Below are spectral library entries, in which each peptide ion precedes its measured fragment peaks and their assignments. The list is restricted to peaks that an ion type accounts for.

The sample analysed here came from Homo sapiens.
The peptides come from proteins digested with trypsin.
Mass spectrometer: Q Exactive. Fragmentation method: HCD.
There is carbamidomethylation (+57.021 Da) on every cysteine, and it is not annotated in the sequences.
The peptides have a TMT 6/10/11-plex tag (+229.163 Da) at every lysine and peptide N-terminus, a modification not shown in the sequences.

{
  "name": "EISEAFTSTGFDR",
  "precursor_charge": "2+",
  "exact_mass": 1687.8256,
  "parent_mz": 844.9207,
  "peak_mz": [112.0872, 120.0810, 158.0928, 175.1192, 217.0821, 230.1706, 273.1199, 288.1198, 331.2184, 359.2135, 420.1889, 444.3026, 472.2977, 477.2095, 494.2362, 559.3304, 578.2594, 595.2847, 660.3789, 670.3634, 682.3163, 688.3729, 731.4184, 759.4102, 783.3641, 835.9164, 878.4844, 906.4789, 930.4323, 989.5171, 1001.4692, 1007.5242, 1076.5469, 1130.5111, 1177.5908, 1217.5442, 1252.6292, 1330.6263],
  "ab": [5, 33, 10, 100, 6, 63, 16, 9, 43, 91, 8, 16, 26, 8, 17, 18, 5, 5, 16, 6, 12, 49, 6, 55, 12, 19, 6, 34, 17, 8, 35, 12, 7, 13, 7, 38, 7, 25],
  "annotation": ["Imm-R-NH3", "Imm-F", "y1-NH3", "y1", "int SE", "tag ion", "y2-NH3", "int SEA", "a1", "b1", "y3-NH3", "a2", "b2", "y4-NH3", "y4", "b3", "y5-NH3", "y5", "a4", "b4-H2O", "y6", "b4", "a5", "b5", "y7", "p-H2O²⁺", "a6", "b6", "y8", "b7-H2O", "y9", "b7", "b8-H2O", "y10", "b9-H2O", "y11", "b10", "y12"]
}
Estimated confidence: 99%

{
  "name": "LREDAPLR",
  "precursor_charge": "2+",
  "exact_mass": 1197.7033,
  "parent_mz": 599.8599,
  "peak_mz": [112.0870, 157.1085, 158.0925, 175.1191, 183.1494, 211.1442, 230.1705, 343.2547, 368.2296, 372.2171, 385.2563, 407.7355, 438.2829, 439.2667, 456.2634, 456.2933, 482.3295, 499.3569, 512.8038, 571.3209, 590.8544, 591.3470, 611.3731, 628.3991, 700.3633, 726.3998, 743.4265, 797.4372, 814.4636, 911.5160, 996.6050, 1007.5727, 1024.5997],
  "ab": [3, 3, 4, 49, 3, 3, 8, 3, 9, 16, 7, 4, 3, 6, 9, 78, 2, 4, 5, 7, 8, 100, 3, 5, 5, 27, 52, 12, 6, 2, 22, 3, 7],
  "annotation": ["Imm-R-NH3", "y1-H2O", "y1-NH3", "y1", "int PL-CO", "int PL", "tag ion", "b1", "y3-NH3", "b4²⁺", "y3", "b5²⁺", "y4-H2O", "y4-NH3", "b6²⁺", "y4", "b2-NH3", "b2", "b7²⁺", "y5", "p-H2O²⁺", "p-NH3²⁺", "b3-NH3", "b3", "y6", "b4-NH3", "b4", "b5-NH3", "b5", "b6", "a7", "b7-NH3", "b7"]
}
Estimated confidence: 99%